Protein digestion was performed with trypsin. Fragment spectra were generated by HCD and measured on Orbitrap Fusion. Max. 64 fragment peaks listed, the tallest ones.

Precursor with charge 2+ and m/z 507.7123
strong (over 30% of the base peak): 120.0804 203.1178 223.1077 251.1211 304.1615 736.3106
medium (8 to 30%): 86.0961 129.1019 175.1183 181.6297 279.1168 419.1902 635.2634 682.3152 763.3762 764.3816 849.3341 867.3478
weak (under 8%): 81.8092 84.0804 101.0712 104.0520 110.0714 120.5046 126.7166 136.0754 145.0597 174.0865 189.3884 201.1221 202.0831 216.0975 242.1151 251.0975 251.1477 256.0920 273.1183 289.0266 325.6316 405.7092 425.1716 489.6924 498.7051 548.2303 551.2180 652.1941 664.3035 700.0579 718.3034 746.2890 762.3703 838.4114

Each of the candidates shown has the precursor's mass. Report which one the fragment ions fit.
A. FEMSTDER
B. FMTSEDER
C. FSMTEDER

B, which is FMTSEDER. Count the b and y ions that match: 4 for A, 8 for B and 5 for C.

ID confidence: 99%
Labelled peaks:
y1+: 175.1183
y2+: 304.1615
y3+: 419.1902
y4+: 548.2303
y5+: 635.2634
y6+: 736.3106
y7+: 867.3478
b2+: 279.1168
y6-H2O+: 718.3034
y7-H2O+: 849.3341
y7-H2O++: 425.1716
a2+: 251.1211
precursor-H2O++: 498.7051
imm M: 104.0520
imm F: 120.0804